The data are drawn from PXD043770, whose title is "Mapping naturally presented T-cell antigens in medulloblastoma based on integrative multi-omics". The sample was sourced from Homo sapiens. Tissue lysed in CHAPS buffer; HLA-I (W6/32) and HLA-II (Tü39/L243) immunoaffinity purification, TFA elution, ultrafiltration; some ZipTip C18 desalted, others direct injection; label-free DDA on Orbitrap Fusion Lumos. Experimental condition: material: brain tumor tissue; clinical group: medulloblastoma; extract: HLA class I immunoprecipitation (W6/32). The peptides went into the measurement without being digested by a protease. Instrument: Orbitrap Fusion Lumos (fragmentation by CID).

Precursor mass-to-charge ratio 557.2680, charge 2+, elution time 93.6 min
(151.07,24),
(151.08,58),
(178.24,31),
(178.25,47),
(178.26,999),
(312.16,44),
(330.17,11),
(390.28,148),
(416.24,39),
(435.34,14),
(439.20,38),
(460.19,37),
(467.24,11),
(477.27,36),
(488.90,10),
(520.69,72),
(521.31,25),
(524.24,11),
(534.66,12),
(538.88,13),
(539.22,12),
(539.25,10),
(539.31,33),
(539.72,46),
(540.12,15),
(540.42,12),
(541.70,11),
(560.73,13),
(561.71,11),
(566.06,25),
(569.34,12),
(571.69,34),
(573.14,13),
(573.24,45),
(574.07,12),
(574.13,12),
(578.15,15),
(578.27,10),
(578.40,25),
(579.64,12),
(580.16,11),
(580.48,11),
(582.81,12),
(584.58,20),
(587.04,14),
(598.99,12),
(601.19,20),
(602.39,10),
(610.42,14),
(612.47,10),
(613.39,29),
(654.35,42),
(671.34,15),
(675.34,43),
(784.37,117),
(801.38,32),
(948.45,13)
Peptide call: DTIPNIM[+15.9949]FF (prob. 0.90)
Elemental formula: C52H76N10O15S
Calculated monoisotopic mass: 1112.5212 Da
Precursor mass error: +0.2 ppm
Matched intensity: 12%
Bond coverage: 4 of 8
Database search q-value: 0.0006
Protein match: Acetylcholine receptor subunit alpha (CHRNA1, P02708)
Location: 338-346
Residues the ladder does not order: D1-I3, P4-I6
Marked peaks: y6 at 784.37, b3-H2O at 312.16, b6 at 654.35, y3 at 460.19, b7 at 801.38, b8 at 948.45, b3 at 330.17, b5-NH3 at 524.24